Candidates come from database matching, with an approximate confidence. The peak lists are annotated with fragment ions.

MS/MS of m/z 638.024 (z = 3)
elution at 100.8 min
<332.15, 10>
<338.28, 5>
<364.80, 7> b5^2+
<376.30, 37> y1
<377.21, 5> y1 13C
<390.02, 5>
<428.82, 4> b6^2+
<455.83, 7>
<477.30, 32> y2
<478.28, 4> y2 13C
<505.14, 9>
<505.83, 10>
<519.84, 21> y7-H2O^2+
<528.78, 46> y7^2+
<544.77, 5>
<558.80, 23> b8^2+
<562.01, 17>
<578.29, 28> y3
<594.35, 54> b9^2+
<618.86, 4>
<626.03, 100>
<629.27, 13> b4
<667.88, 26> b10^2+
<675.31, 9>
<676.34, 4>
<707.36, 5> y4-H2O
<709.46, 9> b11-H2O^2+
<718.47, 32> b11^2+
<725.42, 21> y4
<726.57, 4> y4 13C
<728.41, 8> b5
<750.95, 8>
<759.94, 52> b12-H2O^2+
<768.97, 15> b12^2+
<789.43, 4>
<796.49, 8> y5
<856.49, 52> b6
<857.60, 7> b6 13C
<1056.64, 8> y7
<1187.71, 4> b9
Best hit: (+229.16)-ANVDVQPYAFTTK(+229.16)
Probability correct: 0.99
Could also be: none found
PTMs: a TMT 6/10/11-plex tag on the N-terminus and a TMT 6/10/11-plex tag on K13 | Calculated monoisotopic mass: 1911.0508 Da | Intensity explained: 73% | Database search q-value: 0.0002

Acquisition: Organism of origin: Paratrimastix pyriformis. The sample: material: cells; tmt channels: differential centrifugation subcellular fractions (LOPIT). Peptides were produced with trypsin as the protease. Which instrument and fragmentation? Orbitrap Fusion and CID. Fragment tolerance: 0.5 m/z.